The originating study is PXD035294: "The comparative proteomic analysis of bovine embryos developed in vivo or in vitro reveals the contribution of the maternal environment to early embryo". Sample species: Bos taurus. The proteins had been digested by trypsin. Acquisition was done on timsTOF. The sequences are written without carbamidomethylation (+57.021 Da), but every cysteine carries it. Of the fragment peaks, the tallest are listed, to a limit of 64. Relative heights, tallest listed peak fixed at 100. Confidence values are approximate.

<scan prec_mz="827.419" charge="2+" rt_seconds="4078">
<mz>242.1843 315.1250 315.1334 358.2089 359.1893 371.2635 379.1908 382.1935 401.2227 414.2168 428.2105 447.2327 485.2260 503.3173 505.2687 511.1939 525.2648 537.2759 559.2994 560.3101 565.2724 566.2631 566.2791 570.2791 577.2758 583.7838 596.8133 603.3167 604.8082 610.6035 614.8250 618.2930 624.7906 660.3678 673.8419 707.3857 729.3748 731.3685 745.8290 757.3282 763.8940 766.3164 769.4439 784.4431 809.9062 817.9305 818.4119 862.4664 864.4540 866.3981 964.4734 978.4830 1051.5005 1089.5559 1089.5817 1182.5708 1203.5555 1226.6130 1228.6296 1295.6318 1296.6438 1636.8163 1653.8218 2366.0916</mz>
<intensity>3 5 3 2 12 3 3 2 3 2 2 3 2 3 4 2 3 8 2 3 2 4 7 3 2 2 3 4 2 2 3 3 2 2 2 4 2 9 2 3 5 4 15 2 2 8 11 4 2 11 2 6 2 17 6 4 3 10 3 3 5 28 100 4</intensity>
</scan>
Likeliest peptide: EANIHPFIEMLPDK - 0.90
Modified residues: none; Chemical formula: C75H116N18O22S; Calculated monoisotopic mass: 1652.8232 Da; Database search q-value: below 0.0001; Taxon: Bos taurus; Residues the ladder does not order: E1-N3, P6-E9, P12-K14
Explained peaks:
ion	m/z
b3	315.1334
y3	359.1893
y7-H2O²⁺	414.2168
b4	428.2105
a5	537.2759
b5	565.2724
y5	603.3167
y10-H2O²⁺	604.8082
precursor-H2O²⁺	818.4119
b9	1051.5005
y9	1089.5559
b10	1182.5708
y10	1226.6130
b11	1295.6318
b11 isotope	1296.6438
precursor	1653.8218